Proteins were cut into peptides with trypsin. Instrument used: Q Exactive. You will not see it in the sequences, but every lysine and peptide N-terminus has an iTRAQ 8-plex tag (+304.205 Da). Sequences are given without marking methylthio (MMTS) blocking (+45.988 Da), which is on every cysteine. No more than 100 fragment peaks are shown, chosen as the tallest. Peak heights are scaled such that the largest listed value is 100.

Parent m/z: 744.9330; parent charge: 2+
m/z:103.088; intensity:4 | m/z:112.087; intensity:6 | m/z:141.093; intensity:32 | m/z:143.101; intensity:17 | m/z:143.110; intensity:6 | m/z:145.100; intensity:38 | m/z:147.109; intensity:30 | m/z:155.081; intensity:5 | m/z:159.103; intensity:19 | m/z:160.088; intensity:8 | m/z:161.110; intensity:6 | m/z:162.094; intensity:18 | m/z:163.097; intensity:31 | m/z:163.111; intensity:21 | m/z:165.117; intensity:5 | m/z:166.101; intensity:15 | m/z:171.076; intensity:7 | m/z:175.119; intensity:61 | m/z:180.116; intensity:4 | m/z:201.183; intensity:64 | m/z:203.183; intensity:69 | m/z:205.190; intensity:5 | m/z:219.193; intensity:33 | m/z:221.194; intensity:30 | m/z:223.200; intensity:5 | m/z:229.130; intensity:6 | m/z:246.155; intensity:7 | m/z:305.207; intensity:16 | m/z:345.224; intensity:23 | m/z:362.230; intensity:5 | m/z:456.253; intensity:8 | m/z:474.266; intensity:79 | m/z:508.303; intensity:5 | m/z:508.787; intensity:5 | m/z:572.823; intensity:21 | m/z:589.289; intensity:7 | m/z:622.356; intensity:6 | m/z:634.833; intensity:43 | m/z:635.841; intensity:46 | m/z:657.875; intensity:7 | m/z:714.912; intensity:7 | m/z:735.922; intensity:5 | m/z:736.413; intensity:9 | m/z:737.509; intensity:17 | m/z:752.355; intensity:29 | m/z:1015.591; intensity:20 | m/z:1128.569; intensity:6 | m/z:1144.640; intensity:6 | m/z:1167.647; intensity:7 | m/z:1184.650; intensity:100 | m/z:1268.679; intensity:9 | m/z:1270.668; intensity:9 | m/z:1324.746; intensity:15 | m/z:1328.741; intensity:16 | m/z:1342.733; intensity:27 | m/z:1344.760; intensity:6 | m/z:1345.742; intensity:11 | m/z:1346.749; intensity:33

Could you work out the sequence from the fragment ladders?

The precursor's neutral mass is 1487.851 Da, given m/z 744.9330 and charge 2+.

y series (read from the C-terminus; start 19.018, water plus a proton):
y1 175.119: +156.101 = R
y2 246.155: +71.036 = A
y3 345.224: +99.069 = V
y4 474.266: +129.042 = E
y5 589.289: +115.023 = D
y6 752.355: +163.066 = Y
The gap from the last y ion to the whole peptide (MH+) is 736.50, which corresponds to K(+304.21) with the terminal +304.21

b-ion ladder, read starting at the N-terminus, from a single proton (1.007):
b1 737.509: +736.502 = K(+304.21) with the terminal +304.21
b3 1015.591: +278.082 = a gap consistent with D + Y, or M + M(+15.99)
b4 1144.640: +129.049 = E
Spacing between the final b ion and MH+ minus water: 326.21 = a gap that this step does not resolve

KYDEVAR, calculated mass 1487.856 Da, is the peptide that was matched.

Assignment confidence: 99%
Peak assignments: {"y4": 474.266, "y1": 175.119, "y6": 752.355, "y3": 345.224, "b4²⁺": 572.823, "b3": 1015.591, "b1": 737.509, "p-NH3²⁺": 736.413, "y4-H2O": 456.253, "y2": 246.155, "y5": 589.289, "b6²⁺": 657.875, "b5²⁺": 622.356, "Imm-R-NH3": 112.087, "b4": 1144.640, "y2-NH3": 229.130, "p-H2O²⁺": 735.922}